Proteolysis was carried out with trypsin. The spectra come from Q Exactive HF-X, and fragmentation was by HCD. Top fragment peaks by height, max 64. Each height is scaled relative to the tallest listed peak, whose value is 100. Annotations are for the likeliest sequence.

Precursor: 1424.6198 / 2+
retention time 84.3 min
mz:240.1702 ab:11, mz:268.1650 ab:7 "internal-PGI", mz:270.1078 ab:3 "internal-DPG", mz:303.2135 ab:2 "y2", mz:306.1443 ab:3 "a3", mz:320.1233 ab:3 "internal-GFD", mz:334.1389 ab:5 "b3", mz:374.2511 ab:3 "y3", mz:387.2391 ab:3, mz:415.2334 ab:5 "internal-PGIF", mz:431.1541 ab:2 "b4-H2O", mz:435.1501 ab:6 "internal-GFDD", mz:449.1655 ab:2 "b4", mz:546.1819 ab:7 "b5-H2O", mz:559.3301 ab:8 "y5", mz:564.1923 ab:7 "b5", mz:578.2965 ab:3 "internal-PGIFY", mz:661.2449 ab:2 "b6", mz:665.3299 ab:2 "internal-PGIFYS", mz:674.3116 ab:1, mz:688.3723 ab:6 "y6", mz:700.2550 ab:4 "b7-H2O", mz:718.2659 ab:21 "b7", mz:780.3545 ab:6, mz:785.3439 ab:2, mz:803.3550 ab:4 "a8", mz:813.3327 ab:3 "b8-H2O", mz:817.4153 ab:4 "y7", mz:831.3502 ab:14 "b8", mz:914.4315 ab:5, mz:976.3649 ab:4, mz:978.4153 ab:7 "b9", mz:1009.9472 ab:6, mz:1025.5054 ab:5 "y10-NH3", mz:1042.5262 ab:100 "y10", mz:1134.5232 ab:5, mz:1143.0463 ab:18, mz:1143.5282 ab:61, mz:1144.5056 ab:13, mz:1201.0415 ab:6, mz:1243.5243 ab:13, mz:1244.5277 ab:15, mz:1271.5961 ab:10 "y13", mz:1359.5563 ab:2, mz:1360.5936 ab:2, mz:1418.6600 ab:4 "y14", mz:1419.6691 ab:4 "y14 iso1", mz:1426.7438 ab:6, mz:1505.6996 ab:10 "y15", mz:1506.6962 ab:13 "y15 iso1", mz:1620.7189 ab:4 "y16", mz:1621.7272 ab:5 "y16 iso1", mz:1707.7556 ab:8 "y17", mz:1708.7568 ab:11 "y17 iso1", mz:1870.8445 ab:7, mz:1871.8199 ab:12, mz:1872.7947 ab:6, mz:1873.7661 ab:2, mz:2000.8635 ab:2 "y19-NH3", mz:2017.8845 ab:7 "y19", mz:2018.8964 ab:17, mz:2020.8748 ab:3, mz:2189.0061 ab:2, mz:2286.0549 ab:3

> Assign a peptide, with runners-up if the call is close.
(+42.01)-SGFDDPGIFYSDSFGGDPGAEEGQARK 0.99

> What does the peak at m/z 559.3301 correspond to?
The peak at m/z 559.3301 is assigned to y5, which represents the last 5 residues (GQARK), charge 1+.

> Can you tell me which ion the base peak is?
m/z 1042.5262 = y10; the last 10 residues (PGAEEGQARK), charge 1+.

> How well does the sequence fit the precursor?
The theoretical value, m/z 1424.6203, yields a relative error of -0.3 ppm.

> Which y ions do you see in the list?
y2, y3, y5, y6, y7, y10, y13, y14, y15, y16, y17 and y19.